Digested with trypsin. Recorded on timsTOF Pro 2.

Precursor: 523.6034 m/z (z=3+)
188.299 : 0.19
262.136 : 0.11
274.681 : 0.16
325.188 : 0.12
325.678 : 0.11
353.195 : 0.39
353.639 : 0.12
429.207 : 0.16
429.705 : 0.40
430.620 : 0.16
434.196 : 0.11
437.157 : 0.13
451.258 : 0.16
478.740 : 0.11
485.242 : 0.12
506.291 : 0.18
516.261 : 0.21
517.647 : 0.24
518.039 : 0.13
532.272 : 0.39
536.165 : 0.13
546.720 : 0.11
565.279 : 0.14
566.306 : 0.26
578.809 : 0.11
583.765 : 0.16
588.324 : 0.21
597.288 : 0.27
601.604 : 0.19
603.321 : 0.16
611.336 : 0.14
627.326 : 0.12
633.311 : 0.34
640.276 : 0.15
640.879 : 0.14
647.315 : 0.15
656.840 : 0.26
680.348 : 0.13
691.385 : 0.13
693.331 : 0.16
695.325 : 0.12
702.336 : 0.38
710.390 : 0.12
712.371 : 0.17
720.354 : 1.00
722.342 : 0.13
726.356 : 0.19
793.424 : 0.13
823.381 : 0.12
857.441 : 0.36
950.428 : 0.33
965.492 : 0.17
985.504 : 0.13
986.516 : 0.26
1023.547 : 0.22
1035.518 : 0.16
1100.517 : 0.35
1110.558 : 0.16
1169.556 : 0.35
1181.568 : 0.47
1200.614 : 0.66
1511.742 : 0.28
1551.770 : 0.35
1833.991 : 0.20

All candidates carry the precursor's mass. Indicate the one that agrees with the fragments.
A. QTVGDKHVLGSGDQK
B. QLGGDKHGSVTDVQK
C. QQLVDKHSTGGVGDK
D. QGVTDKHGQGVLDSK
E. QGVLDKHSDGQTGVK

Candidate C.

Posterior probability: 0.99
Peak identities:
- y2, 262.136
- y9^2, 429.207
- b4-H2O, 451.258
- y6, 532.272
- y7, 633.311
- y13^2, 656.840
- y8-H2O, 702.336
- y14-NH3^2, 712.371
- y8, 720.354
- y10, 985.504
- y11, 1100.517
- y12-H2O, 1181.568